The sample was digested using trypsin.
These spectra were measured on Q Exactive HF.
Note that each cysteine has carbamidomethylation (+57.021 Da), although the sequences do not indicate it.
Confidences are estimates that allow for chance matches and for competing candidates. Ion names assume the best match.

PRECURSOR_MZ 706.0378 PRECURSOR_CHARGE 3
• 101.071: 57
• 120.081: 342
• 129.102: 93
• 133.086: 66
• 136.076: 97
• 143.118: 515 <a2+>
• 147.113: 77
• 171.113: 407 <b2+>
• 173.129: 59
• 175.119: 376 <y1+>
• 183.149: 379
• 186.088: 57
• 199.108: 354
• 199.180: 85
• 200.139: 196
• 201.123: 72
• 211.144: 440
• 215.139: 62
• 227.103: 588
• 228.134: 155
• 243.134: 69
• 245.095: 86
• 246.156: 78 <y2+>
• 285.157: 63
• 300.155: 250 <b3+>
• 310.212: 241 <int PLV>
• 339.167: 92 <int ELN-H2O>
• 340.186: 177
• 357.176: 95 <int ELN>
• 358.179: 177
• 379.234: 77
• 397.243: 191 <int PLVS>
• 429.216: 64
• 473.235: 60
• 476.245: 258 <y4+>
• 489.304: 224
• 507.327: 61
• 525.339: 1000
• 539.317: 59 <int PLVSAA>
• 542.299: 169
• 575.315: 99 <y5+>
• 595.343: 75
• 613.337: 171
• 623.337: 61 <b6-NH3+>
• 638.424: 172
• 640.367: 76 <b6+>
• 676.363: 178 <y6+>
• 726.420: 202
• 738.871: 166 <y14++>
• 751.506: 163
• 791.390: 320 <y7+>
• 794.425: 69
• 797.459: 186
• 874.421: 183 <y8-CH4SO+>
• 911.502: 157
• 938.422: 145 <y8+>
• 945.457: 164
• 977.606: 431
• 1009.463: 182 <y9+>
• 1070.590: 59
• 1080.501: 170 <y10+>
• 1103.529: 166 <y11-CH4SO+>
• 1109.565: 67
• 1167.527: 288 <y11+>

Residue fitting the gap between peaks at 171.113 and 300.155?
A difference of 129.042 is observed; it matches glutamate (E), residue mass 129.043.

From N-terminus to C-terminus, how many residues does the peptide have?
A total of 20 residues.

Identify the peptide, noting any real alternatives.
GIELNIPLVSAAM(ox)DTVTEAR (confidence 99%)
Further peaks fit a co-eluting peptide: APM(ox)ILALANPEPEILPPLAK (3+), giving y1+ = 147.113 | b4+ = 429.216 | y5+ = 525.339 | b5+ = 542.299 | b6+ = 613.337 | y6+ = 638.424 | b7+ = 726.420 | y7+ = 751.506 | b8+ = 797.459 | b9+ = 911.502 | y9+ = 977.606